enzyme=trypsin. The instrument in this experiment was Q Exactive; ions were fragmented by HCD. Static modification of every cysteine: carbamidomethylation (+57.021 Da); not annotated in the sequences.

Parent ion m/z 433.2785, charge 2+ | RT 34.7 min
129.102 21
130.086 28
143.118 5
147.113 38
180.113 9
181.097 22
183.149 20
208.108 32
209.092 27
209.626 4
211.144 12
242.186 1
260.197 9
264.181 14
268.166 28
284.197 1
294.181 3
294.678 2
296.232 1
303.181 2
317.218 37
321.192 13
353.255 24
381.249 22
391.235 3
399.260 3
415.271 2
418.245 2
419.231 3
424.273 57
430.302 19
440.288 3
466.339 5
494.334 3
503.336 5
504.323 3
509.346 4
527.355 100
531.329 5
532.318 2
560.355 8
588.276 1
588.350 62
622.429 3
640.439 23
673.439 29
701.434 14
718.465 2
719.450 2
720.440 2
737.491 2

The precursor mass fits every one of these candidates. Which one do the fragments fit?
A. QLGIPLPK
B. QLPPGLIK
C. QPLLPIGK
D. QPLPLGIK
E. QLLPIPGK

The peptide is QPLPLGIK (D). Matches among the b and y ions: 4 for A, 7 for B, 7 for C, 9 for D and 3 for E.

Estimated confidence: 99%
Assigned peaks: 527.355 is y(5); 588.350 is b(6)-H2O; 424.273 is precursor-H2O++; 147.113 is y(1); 317.218 is y(3); 208.108 is b(2)-H2O; 268.166 is internal PLG; 130.086 is y(1)-NH3; 209.092 is b(2)-NH3; 640.439 is y(6); 381.249 is internal LPLG; 129.102 is y(1)-H2O; 183.149 is internal PL-CO; 430.302 is y(4); 264.181 is y(5)++; 701.434 is b(7)-H2O; 321.192 is b(3)-H2O; 211.144 is internal PL; 260.197 is y(2); 531.329 is b(5)-H2O; 419.231 is b(4)-NH3; 737.491 is y(7); 418.245 is b(4)-H2O; 532.318 is b(5)-NH3; 719.450 is b(7); 242.186 is y(2)-H2O; 284.197 is internal LGI